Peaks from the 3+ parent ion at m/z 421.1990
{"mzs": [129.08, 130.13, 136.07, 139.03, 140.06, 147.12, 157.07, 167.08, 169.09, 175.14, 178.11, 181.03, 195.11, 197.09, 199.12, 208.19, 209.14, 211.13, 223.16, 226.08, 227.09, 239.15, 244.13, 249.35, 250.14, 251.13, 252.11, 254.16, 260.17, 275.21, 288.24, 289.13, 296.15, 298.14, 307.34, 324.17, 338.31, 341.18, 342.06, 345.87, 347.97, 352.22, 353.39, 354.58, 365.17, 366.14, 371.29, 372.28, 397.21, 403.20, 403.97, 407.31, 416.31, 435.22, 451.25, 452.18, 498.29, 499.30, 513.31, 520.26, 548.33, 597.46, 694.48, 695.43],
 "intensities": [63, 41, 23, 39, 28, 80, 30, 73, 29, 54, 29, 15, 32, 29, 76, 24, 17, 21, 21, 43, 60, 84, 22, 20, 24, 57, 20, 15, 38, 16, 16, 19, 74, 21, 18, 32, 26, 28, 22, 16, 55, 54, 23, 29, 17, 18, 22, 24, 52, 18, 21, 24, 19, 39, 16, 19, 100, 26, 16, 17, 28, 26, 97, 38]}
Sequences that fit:
1. SSS[+79.9663]PEPVTHLK (55%)
2. SS[+79.9663]SPEPVTHLK (20%)
3. S[+79.9663]SSPEPVTHLK (15%)
Too few site-determining ions to place the modification firmly.
Measured neutral mass: 1260.575 Da
Peak labels for the leading candidate:
y1: 147.12
y2: 260.17
y3: 397.21
y4: 498.29
y5: 597.46
y6: 694.48
y6++: 347.97
b2: 175.14
y1-H2O: 129.08
b2-H2O: 157.07
b3-H3PO4: 244.13
b4-H3PO4: 341.18
y4 isotope: 499.30
y6 isotope: 695.43

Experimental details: The sample was obtained from Mus musculus. Which instrument? Orbitrap Fusion Lumos. Fragment tolerance: 0.5 m/z.